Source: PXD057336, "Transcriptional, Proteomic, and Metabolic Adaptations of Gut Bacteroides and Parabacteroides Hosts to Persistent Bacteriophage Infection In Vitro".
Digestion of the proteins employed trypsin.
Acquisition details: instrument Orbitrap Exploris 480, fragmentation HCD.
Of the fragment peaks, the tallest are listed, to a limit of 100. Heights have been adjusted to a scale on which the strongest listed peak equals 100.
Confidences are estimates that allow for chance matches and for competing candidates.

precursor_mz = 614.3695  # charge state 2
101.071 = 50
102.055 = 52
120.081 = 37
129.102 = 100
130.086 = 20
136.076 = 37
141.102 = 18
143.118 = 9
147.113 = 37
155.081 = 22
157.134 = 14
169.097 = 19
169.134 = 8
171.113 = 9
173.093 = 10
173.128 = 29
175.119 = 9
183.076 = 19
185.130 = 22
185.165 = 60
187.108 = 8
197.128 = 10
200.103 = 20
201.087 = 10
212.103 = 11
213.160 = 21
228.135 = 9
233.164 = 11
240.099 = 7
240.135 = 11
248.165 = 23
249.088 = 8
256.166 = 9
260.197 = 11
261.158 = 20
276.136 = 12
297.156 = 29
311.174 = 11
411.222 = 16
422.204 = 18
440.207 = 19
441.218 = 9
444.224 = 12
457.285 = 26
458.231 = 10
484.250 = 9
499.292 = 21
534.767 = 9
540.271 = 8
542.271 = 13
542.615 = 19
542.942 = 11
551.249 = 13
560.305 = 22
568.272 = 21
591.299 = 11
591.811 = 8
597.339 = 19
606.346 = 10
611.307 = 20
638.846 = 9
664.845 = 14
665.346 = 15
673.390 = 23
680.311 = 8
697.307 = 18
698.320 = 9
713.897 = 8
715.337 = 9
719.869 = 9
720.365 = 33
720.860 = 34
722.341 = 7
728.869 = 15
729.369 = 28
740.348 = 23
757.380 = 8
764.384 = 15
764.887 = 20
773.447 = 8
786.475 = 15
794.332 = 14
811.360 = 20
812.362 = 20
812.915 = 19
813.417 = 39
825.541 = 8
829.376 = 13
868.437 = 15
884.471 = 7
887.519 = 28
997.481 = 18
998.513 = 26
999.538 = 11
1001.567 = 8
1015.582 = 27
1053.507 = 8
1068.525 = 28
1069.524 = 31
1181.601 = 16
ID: IVQTLINGELK [99%]
Calculated monoisotopic mass: 1226.7234 Da; Explained intensity: 27%; Cleavages seen: 7 of 10
Ion assignments: 101.071 (Q immonium) | 102.055 (E immonium) | 129.102 (y1-H2O) | 130.086 (y1-NH3) | 147.113 (y1) | 185.165 (a2) | 213.160 (b2) | 260.197 (y2) | 499.292 (y9-H2O++) | 560.305 (y5) | 673.390 (y6) | 786.475 (y7) | 887.519 (y8) | 1015.582 (y9)
Probably co-isolated: EAKEQENPAQFLAEKEAEYTK/4 at m/z 614.05, with 201.087 (b2) | 411.222 (y3) | 540.271 (y4) | 611.307 (y5) | 740.348 (y6) | 868.437 (y7) | 997.481 (y8) | 1068.525 (y9) | 1181.601 (y10)